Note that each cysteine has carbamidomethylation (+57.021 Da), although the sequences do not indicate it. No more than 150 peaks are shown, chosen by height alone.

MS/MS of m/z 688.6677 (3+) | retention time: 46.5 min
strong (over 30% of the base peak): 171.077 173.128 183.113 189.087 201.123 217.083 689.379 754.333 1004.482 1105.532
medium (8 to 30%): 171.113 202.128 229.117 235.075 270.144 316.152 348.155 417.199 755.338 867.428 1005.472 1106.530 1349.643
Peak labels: 754.333 [y6]; 867.428 [y7 +I]; 1004.482 [y8 +H]; 1105.532 [y9 +T]; 201.123 [b2 +VT]; 417.199 [b4 +SE]; 183.113 [b2-H2O]; 270.144 [b3-H2O]; 173.128 [a2]; 171.077 [internal TS-H2O]; 171.113 [internal VA]; 189.087 [internal TS]; 217.083 [internal SE]; 229.117 [internal EV]; 316.152 [internal SEV]; 202.128 [b2 iso1]; 755.338 [y6 iso1]; 1106.530 [y9 iso1]
Candidates, best first:
- VTSEVAESGVTHITFSRED (fairly confident, 90%)
Theoretical neutral mass: 2062.9807 Da
Cleavages seen: 6 of 18
Residues the ladder does not order: V1-T2, S3-E4, V5-V10, T14-D19

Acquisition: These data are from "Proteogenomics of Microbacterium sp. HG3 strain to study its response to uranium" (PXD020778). Sample organism: Microbacterium sp. The sample: strain: HG3. Proteolysis was carried out with trypsin. MS/MS acquired on Q Exactive HF.